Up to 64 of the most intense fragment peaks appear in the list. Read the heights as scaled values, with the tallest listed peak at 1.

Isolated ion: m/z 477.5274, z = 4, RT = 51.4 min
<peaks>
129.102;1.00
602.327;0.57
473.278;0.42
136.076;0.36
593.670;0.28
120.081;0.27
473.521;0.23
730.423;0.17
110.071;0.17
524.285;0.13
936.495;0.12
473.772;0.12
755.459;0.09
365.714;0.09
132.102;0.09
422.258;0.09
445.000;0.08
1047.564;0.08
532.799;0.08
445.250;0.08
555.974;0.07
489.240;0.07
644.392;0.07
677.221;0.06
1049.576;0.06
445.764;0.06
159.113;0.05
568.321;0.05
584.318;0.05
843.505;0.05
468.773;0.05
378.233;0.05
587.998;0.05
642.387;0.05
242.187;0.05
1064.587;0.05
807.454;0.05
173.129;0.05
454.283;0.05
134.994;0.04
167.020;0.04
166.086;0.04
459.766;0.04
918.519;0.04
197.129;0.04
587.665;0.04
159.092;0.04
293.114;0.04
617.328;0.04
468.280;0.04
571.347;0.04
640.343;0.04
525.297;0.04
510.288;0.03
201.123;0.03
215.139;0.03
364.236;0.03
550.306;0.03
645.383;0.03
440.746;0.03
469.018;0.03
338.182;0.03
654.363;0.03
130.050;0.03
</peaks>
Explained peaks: y1 +I 132.102, y5 602.327, y6 +K 730.423, y6++ 365.714, y7 +L 843.505, y7++ 422.258, y14+++ 593.670, b7++ 468.280, b8 +E 1064.587, b8++ 532.799, y5-H2O 584.318, y13-H2O++ 807.454, b6-NH3 755.459, b6-NH3++ 378.233, b7-NH3 918.519, b7-NH3++ 459.766, b8-NH3 1047.564, b8-NH3++ 524.285, internal LK 242.187, internal YE 293.114, immonium F 120.081, immonium Y 136.076
Candidate peptides:
1) KFRLNLYELKEGRQI (confidence 99%)
Formula: C87H143N25O23 | Monoisotopic mass: 1906.0789 Da | Precursor mass error: +0.9 ppm | Bond coverage: 6 of 14 | Source protein: Proteasome subunit beta type-3 (PSMB3, P49720) | Residues: 68-82 | Order taken from the database: F2-Y7, E11-Q14

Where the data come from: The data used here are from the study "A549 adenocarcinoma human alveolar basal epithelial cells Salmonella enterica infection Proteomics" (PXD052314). The study covers Escherichia coli and Homo sapiens. Experimental condition: strain: A549; material: cells. Was there a digestion step? No, the peptides were measured without protease treatment. MS/MS on Orbitrap Exploris 480, fragmentation by HCD.